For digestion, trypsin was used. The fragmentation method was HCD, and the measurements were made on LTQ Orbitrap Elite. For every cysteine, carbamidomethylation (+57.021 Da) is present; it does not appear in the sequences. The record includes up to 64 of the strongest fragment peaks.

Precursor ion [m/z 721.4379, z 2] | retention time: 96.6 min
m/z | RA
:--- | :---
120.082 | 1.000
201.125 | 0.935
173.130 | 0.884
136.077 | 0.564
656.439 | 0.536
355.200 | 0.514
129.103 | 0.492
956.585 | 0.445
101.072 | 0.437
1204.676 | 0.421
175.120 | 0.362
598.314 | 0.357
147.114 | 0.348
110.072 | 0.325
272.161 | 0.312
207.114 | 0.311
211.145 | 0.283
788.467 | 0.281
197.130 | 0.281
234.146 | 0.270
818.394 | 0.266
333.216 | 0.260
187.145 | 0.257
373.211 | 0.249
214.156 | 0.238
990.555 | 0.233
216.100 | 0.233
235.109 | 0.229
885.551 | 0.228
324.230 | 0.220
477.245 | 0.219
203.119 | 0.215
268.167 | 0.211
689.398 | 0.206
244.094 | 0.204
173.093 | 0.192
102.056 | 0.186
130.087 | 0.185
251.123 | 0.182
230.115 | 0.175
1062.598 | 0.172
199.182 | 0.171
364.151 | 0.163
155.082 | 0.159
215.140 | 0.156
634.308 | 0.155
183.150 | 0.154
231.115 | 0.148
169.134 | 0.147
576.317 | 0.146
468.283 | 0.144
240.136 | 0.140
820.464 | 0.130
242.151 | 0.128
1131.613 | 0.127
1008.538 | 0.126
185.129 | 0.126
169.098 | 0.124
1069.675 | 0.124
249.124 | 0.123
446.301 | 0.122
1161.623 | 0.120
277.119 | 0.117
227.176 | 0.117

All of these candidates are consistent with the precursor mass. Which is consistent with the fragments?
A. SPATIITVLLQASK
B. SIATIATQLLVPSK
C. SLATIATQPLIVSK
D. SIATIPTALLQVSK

C, sequence SLATIATQPLIVSK. Matches (b and y ions) = 2 for A, 9 for B, 11 for C and 8 for D.

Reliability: very high
Labelled peaks:
y1: 147.114
y2: 234.146
y3: 333.216
y4: 446.301
y6: 656.439
y8: 885.551
y9: 956.585
y10: 1069.675
b2: 201.125
b3: 272.161
b4: 373.211
y1-H2O: 129.103
y1-NH3: 130.087
b4-H2O: 355.200
b5-H2O: 468.283
a2: 173.130
internal PLI: 324.230
Q immonium: 101.072